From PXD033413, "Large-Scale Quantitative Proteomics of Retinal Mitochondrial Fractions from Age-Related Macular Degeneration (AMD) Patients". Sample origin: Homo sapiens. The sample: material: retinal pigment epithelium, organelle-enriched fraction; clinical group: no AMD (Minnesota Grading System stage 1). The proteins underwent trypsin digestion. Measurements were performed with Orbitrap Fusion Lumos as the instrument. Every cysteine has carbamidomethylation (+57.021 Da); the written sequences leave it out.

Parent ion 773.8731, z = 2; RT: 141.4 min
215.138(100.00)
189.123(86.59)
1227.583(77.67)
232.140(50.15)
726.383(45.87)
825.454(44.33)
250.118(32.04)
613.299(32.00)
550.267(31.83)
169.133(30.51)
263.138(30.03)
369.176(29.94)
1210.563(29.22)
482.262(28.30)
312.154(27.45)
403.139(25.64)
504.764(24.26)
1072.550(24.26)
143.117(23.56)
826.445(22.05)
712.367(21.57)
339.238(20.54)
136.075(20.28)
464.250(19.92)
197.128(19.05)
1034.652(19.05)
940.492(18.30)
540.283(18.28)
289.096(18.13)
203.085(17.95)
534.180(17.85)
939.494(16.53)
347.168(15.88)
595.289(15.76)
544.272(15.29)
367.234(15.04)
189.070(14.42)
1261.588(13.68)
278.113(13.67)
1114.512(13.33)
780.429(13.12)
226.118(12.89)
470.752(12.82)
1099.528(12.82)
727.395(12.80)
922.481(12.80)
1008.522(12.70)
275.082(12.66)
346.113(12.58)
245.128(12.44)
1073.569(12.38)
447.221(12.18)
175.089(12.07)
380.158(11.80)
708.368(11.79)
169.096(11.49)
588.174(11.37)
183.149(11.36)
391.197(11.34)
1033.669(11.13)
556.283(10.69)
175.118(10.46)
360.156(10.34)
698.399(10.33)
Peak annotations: 189.123 (y2 +AV), 367.234 (b4), 482.262 (b5 +D), 613.299 (b6 +M), 726.383 (b7 +L), 825.454 (b8 +V), 939.494 (b9 +N), 1099.528 (b10 +C), 1227.583 (b12 +AG), 464.250 (b5-H2O), 595.289 (b6-H2O), 708.368 (b7-H2O), 1210.563 (b12-NH3), 143.117 (a2), 339.238 (a4), 289.096 (CAG internal), 312.154 (PVD internal), 360.156 (DML internal), 369.176 (GPVD internal), 403.139 (NCAG internal), 940.492 (b9 M+1)
Best match: LGPVDMLVNCAGMAV (0.99)
Modified residues: only the fixed ones
Chemical formula: C65H111N17O20S3
Monoisotopic mass: 1545.7353 Da
Precursor mass error: -2.4 ppm
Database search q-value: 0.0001
Source protein: 3-ketodihydrosphingosine reductase (KDSR, Q06136)
Residues: 112-126
Stretches of unproven order: L1-V4, A11-G12, A14-V15